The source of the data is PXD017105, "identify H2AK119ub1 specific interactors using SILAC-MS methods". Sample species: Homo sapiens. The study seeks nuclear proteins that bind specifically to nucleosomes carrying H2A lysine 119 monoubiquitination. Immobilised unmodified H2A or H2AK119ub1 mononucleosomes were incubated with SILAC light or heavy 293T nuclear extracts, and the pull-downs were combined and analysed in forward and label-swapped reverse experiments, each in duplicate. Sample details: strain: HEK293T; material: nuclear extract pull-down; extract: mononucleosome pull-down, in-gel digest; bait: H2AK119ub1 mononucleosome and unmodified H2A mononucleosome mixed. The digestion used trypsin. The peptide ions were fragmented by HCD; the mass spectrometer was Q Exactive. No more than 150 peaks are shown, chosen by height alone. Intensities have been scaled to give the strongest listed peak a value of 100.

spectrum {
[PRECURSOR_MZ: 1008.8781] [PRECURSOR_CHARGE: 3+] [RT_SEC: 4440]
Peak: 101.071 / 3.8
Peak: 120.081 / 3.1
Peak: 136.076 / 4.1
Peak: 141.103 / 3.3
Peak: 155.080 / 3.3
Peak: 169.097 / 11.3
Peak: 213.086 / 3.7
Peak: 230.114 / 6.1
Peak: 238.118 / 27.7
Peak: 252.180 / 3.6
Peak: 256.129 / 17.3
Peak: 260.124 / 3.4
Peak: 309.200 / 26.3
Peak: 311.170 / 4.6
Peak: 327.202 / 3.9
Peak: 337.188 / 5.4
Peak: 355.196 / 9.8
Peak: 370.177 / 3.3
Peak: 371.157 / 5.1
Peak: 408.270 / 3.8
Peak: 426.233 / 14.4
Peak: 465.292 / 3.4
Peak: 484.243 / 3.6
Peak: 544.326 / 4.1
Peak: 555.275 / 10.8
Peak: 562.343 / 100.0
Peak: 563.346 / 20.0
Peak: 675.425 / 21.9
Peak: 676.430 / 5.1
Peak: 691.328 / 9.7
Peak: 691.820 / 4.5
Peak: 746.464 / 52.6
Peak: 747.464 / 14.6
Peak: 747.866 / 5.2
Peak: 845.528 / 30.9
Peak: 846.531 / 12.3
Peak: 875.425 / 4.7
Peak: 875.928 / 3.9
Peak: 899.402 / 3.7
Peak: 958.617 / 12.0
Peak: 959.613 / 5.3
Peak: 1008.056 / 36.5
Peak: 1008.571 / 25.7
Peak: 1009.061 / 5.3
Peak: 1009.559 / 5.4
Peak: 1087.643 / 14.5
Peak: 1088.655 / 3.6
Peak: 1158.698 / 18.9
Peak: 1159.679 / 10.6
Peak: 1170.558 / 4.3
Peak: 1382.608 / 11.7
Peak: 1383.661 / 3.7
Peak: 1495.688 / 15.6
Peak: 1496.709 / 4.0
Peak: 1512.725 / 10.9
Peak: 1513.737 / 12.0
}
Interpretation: QTSAILQQHYGGDIPASVAELVALPGVGPK[+8.0142]
Confidence in the match: high, 90%
Modified residues: a heavy SILAC label on K30
Chemical formula: C129[13C]6H218N34[15N]2O42
Calculated monoisotopic mass: 3023.6171 Da
Mass error: -1.5 ppm
Share of listed intensity explained: 80%
Bonds covered: 13 of 29
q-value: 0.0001
Protein match: Endonuclease III-like protein 1 (NTHL1, P78549)
Residues: 183-212
Taxon: Homo sapiens
Explained peaks:
101.071 a1
136.076 imm Y
141.103 PA-28 internal
155.080 PG internal
169.097 PA internal
213.086 b2-17
230.114 b2
238.118 PAS-18 internal
252.180 y2
256.129 PAS internal
260.124 TSA internal
309.200 y3
311.170 PGVG internal
355.196 PASV internal
370.177 b4-18
371.157 b4-17
408.270 y4
426.233 PASVA internal
465.292 y5
484.243 b5-17
544.326 y11^2+
555.275 PASVAE internal
562.343 y6
563.346 y6 iso1
675.425 y7
676.430 y7 iso1
691.328 b13-18^2+
691.820 b13-17^2+
746.464 y8
747.464 y8 iso1
747.866 b14-18^2+
845.528 y9
846.531 y9 iso1
875.425 b17-18^2+
875.928 b17-18^2+ iso1
958.617 y10
959.613 y10 iso1
1087.643 y11
1088.655 y11 iso1
1158.698 y12
1512.725 b14
1513.737 b14 iso1